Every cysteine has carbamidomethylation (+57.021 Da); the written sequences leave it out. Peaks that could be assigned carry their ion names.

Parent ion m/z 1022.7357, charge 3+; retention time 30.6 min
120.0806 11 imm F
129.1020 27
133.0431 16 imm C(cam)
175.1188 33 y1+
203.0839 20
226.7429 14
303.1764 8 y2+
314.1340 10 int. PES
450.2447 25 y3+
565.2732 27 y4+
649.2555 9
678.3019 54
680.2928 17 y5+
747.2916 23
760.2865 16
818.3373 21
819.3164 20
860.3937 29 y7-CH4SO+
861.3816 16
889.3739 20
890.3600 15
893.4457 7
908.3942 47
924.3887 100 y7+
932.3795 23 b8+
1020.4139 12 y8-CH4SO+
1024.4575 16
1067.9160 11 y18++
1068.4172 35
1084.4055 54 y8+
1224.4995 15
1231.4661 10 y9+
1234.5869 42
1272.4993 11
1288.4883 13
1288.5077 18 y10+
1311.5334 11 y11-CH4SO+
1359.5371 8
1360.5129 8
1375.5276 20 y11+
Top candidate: (carb)-AAKDDCDLPESCTGQSGFCPM(ox)DDFQR
Confidence in the match: 0.30
Competing matches: something else [0.70]
Neutral mass: 3065.185 Da

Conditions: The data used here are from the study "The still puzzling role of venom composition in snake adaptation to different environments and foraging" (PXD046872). Venoms from five sympatric pit viper species (Bothrocophias hyoprora, Bothrops taeniatus, Bothrops bilineatus smaragdinus, Bothrops brazili, Bothrops atrox) collected in the wild in the Amazon rainforest were compared. The aim was to see whether venom composition relates to arboreal versus terrestrial habitat or to species dispersal. Venom gland transcriptomes served as the database for shotgun proteomics of venoms pooled per species, each injected three times. Sample details: material: venom (pooled per species); extract: in-solution tryptic digest (FASP); setting: wild-caught, Amazon rainforest. Proteins were subjected to digestion with trypsin. MS instrument: Orbitrap Exploris 480.